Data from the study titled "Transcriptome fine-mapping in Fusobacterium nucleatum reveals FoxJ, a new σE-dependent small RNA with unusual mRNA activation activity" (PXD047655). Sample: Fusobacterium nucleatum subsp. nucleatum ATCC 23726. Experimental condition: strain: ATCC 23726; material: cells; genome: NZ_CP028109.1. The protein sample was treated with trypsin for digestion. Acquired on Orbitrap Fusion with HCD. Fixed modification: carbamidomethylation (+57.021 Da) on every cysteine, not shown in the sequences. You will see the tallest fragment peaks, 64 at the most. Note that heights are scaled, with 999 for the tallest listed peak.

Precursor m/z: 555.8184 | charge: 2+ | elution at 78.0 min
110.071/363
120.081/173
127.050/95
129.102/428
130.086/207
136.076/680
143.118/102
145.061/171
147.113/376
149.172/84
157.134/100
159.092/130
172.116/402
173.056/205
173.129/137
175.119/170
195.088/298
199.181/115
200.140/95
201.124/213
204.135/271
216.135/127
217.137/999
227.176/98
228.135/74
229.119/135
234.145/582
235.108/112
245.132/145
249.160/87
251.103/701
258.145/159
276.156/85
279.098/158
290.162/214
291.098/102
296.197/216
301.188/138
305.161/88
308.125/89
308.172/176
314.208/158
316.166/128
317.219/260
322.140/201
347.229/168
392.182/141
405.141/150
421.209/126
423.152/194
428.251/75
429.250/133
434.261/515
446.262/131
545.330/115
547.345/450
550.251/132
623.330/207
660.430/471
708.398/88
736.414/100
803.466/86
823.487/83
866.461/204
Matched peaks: 110.071 = immonium H, 120.081 = immonium F, 129.102 = y(1)-H2O, 130.086 = y(1)-NH3, 147.113 = y(1), 195.088 = b(2), 258.145 = y(2)-H2O, 276.156 = y(2), 290.162 = b(3)-H2O, 308.172 = b(3), 623.330 = b(6), 736.414 = b(7), 803.466 = y(7)
Potential peptides:
1. HGLPAFLVEK (0.99)
PTMs: none | Monoisotopic mass: 1109.6233 Da | Error: -1.0 ppm | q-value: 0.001 | Source protein: Histidine ammonia-lyase (hutH, D5RDU3) | Protein positions: 370-379 | Protein's organism: Fusobacterium nucleatum | Measured neutral mass: 1109.622 Da | Termini: one end was not made by the enzyme | Order not fixed by the main ion series: H1-G2, P4-F6